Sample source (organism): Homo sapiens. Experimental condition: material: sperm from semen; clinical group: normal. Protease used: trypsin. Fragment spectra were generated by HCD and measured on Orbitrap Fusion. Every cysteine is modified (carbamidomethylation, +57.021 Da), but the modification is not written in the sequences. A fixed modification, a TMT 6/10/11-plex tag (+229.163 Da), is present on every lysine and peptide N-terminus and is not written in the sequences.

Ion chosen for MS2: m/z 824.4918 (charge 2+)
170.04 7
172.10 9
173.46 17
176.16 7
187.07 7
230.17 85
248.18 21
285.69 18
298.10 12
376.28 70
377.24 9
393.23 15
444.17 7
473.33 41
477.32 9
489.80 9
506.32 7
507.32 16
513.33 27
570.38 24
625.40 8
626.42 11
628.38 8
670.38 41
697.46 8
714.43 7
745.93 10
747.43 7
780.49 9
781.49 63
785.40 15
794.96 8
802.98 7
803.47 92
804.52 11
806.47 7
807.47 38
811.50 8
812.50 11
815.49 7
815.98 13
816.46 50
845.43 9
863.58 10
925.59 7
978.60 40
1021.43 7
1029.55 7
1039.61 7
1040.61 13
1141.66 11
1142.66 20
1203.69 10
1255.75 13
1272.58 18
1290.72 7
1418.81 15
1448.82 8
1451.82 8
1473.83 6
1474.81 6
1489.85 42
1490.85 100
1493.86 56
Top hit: YIKDYMK (prob. 0.99)
PTMs: only the fixed ones
Elemental formula: C69[13C]12H129N12[15N]3O18S
Calculated mass: 1646.9674 Da
Bond coverage: 6 of 6
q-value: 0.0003
Measured neutral mass: 1646.969 Da
Stretches of unproven order: none
Fragment annotation:
170.04 7 ?
172.10 9 ?
173.46 17 ?
176.16 7 ?
187.07 7 ?
230.17 85 whole tag
248.18 21 ?
285.69 18 ?
298.10 12 ?
376.28 70 y1
377.24 9 ?
393.23 15 b1
444.17 7 ?
473.33 41 ?
477.32 9 ?
489.80 9 b4^2
506.32 7 b2
507.32 16 y2
513.33 27 ?
570.38 24 ?
625.40 8 ?
626.42 11 ?
628.38 8 y6^2
670.38 41 y3
697.46 8 ?
714.43 7 ?
745.93 10 ?
747.43 7 ?
780.49 9 ?
781.49 63 ?
785.40 15 y4
794.96 8 ?
802.98 7 ?
803.47 92 ?
804.52 11 ?
806.47 7 ?
807.47 38 ?
811.50 8 ?
812.50 11 ?
815.49 7 prec-H2O^2
815.98 13 prec-NH3^2
816.46 50 ?
845.43 9 ?
863.58 10 b3
925.59 7 ?
978.60 40 b4
1021.43 7 ?
1029.55 7 ?
1039.61 7 ?
1040.61 13 ?
1141.66 11 b5
1142.66 20 y5
1203.69 10 ?
1255.75 13 y6
1272.58 18 ?
1290.72 7 ?
1418.81 15 ?
1448.82 8 ?
1451.82 8 ?
1473.83 6 ?
1474.81 6 ?
1489.85 42 ?
1490.85 100 ?
1493.86 56 ?